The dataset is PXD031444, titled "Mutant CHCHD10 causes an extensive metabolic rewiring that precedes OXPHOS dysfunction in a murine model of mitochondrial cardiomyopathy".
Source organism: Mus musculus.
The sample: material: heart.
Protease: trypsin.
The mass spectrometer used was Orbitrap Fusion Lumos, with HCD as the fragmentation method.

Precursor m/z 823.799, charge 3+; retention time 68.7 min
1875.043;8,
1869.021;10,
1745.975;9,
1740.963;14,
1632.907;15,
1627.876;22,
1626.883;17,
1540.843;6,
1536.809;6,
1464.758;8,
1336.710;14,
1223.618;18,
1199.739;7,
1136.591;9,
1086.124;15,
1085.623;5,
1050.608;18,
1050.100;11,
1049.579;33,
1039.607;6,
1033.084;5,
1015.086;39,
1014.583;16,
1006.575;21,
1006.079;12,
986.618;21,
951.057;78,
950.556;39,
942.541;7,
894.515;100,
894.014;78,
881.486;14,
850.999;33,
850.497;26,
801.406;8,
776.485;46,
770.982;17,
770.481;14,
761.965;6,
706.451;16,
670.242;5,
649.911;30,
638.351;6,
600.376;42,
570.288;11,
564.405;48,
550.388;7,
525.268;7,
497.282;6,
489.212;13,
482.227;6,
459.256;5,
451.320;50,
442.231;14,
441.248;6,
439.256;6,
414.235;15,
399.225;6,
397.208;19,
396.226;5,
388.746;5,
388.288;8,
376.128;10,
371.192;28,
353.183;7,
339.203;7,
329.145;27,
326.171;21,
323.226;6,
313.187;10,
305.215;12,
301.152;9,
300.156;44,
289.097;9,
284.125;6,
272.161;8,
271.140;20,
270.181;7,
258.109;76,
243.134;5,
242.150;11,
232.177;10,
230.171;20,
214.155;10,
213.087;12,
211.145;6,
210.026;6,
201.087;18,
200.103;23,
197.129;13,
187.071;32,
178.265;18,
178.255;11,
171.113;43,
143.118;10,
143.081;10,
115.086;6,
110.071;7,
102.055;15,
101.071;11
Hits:
#1 LGEAAQLSC(cam)QIVGRPLPDIK(tmtpro) - 99%
Modified residues: carbamidomethylation on C9 and a TMTpro tag on K20
Chemical formula: C102[13C]7H186N28[15N]2O32S
Calculated monoisotopic mass: 2468.3746 Da
Intensity explained: 65%
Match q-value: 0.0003
Protein's organism: Mus musculus
Peak labels: 101.071 [Q immonium] | 102.055 [E immonium] | 143.118 [a2] | 171.113 [b2] | 258.109 [internal-GEA] | 270.181 [internal-IVG] | 271.140 [internal-AAQ] | 272.161 [a3] | 300.156 [b3] | 305.215 [tag ion] | 313.187 [internal-AQL] | 326.171 [internal-LPD] | 329.145 [internal-GEAA] | 353.183 [b4-H2O] | 371.192 [b4] | 376.128 [internal-SC(cam)Q] | 388.746 [y4²⁺] | 414.235 [a5] | 439.256 [internal-LPDI] | 442.231 [b5] | 451.320 [y1] | 489.212 [internal-QLSC(cam)] | 564.405 [y2] | 570.288 [b6] | 600.376 [y8²⁺] | 649.911 [y9²⁺] | 706.451 [y10²⁺] | 761.965 [y11-NH3²⁺] | 770.481 [y11²⁺] | 770.982 [y11²⁺ M+1] | 776.485 [y4] | 850.497 [y12²⁺] | 850.999 [y12²⁺ M+1] | 894.014 [y13²⁺] | 894.515 [y13²⁺ M+1] | 950.556 [y14²⁺] | 951.057 [y14²⁺ M+1] | 986.618 [y6] | 1006.079 [y15-NH3²⁺] | 1006.575 [y15-NH3²⁺ M+1] | 1014.583 [y15²⁺] | 1050.100 [y16²⁺] | 1050.608 [y16²⁺ M+1] | 1085.623 [y17²⁺] | 1199.739 [y8]